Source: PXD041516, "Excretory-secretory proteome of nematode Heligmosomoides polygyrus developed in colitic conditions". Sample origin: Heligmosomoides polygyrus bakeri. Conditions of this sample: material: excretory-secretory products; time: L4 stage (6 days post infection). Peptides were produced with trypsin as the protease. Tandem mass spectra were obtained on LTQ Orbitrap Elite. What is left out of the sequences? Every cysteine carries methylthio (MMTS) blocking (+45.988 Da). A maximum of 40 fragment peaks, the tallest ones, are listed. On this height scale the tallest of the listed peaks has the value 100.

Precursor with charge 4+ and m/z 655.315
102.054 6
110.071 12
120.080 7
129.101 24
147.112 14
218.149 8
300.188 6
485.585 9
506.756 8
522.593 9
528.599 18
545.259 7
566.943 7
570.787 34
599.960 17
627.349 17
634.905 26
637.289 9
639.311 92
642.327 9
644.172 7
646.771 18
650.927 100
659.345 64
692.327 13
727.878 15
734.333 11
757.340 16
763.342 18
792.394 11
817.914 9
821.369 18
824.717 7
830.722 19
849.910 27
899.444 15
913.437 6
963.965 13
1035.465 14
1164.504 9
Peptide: KGEETFEVDEHPRPATTM[+15.9949]ESLAK
Confidence: confident, 99%
Other candidates: none
Chemical formula: C111H176N30O41S; Calculated monoisotopic mass: 2617.2330 Da; Explained intensity: 67%; Backbone bonds with an ion: 12 of 22; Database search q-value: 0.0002; Source protein: 3-ketoacyl-CoA thiolase, mitochondrial (HPBE_LOCUS15305, A0A183G223); Species: Heligmosomoides polygyrus; Residues the ladder does not order: G2-T5, P12-E19
Fragment ions: y1 +K at 147.112; y2 +A at 218.149; y12++ at 659.345; y13++ +H at 727.878; y13+++ at 485.585; y14++ +E at 792.394; y14+++ at 528.599; y15++ +D at 849.910; y15+++ at 566.943; y16++ +V at 899.444; y16+++ at 599.960; y17++ +E at 963.965; y22+++ at 830.722; b5 at 545.259; b6 +F at 692.327; b7 +E at 821.369; b9 +VD at 1035.465; b10 +E at 1164.504; b19+++ at 734.333; b20+++ +S at 763.342; b22+++ +LA at 824.717; y1-H2O at 129.101; y12-CH4SO++ at 627.349; y15-CH4SO++ at 817.914; precursor-CH4SO++++ at 639.311; immonium E at 102.054; immonium H at 110.071; immonium F at 120.080